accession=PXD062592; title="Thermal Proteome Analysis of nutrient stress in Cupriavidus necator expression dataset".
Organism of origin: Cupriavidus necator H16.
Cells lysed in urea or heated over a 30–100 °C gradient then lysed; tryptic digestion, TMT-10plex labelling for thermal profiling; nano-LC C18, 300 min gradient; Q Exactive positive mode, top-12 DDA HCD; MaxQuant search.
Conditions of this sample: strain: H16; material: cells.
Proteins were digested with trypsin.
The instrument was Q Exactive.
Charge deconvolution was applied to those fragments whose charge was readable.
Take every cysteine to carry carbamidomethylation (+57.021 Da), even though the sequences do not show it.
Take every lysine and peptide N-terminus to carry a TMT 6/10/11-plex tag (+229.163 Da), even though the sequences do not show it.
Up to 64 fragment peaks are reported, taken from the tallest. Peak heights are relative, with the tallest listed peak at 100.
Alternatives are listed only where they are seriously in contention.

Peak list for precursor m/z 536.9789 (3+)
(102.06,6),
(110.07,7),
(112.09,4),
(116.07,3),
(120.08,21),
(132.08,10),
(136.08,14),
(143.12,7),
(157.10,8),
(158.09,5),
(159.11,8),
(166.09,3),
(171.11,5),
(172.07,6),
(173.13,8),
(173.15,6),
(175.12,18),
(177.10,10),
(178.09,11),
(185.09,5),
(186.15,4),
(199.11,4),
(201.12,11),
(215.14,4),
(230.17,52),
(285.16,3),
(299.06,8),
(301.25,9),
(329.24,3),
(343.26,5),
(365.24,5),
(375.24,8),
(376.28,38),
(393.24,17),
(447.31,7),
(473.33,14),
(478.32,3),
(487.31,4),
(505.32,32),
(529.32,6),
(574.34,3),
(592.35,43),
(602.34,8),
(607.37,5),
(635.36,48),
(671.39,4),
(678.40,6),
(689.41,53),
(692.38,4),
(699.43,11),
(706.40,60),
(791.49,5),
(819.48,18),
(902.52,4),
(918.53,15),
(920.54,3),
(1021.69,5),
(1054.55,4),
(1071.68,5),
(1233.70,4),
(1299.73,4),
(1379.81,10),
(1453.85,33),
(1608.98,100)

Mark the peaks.
- 376.28: y1 +K
- 505.32: y2 +E
- 592.35: y3 +S
- 689.41: y4 +P
- 393.24: b1 +Y
- 635.36: b3 +IE
- 706.40: b4 +A
- 819.48: b5 +L
- 920.54: b6 +T
- 487.31: y2-H2O
- 574.34: y3-H2O
- 671.39: y4-H2O
- 902.52: b6-H2O
- 365.24: a1
- 478.32: a2
- 607.37: a3
- 678.40: a4
- 791.49: a5
- 157.10: internal-PS-CO
- 171.11: internal-TP-CO
- 185.09: internal-PS
- 199.11: internal-TP
- 215.14: internal-LT
- 102.06: immonium E
- 136.08: immonium Y
- 230.17: tag ion

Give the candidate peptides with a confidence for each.
YIEALTPSEK
Chance of being right: 0.99